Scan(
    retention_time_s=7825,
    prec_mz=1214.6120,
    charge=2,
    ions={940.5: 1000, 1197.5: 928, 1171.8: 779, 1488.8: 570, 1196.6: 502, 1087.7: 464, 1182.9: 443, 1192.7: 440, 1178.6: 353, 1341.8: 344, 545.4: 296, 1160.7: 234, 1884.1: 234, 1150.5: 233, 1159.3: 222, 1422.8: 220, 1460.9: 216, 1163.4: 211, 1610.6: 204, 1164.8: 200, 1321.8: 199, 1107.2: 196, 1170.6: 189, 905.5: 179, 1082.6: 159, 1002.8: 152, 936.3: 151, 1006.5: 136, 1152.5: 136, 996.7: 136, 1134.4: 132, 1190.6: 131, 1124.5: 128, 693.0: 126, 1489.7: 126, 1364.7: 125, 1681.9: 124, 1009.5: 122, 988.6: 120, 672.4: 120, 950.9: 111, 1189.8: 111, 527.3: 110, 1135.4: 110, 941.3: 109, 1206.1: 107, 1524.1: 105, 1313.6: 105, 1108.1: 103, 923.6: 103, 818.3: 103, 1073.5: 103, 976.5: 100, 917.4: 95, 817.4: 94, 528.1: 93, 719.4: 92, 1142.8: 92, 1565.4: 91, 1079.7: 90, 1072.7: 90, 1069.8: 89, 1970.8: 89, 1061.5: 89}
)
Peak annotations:
* 940.5 = y9
* 1087.7 = y10 +F
* 1321.8 = y12 +AY
* 1422.8 = y13 +T
* 1681.9 = y16 +AST
* 545.4 = b3 +[TMT6plex]-SLD
* 905.5 = b7
* 1006.5 = b8 +T
* 1178.6 = b10 +TA
* 1341.8 = b11 +Y
* 1488.8 = b12 +F
* 672.4 = y6-NH3
* 988.6 = b8-H2O
* 1160.7 = b10-H2O
* 719.4 = a5
* 1079.7 = a9
* 1460.9 = a12
* 1489.7 = b12 M+1
Candidate peptides:
1. [TMT6plex]-SLDTTASTTAYFPPGATLNDR	90%
Mods: a TMT 6/10/11-plex tag on the N-terminus
Elemental formula: C103[13C]4H167N26[15N]O37
Matched intensity: 37%
Bond coverage: 8 of 20
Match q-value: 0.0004
Protein: DnaJ homolog subfamily C member 10 (Dnajc10, Q9DC23)
Residues: 303-323
Taxon: Mus musculus

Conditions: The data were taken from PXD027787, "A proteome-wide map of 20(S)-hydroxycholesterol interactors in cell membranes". Species sampled: Mus musculus. Sample details: strain: NIH3T3; material: cell lysate; extract: biotinylated 20(S)-hydroxycholesterol probe pulldown; method: TMT10plex labelling, real-time search. For digestion, trypsin was used. The technique used to fragment the peptides was CID. Fragment tolerance: 0.5 m/z.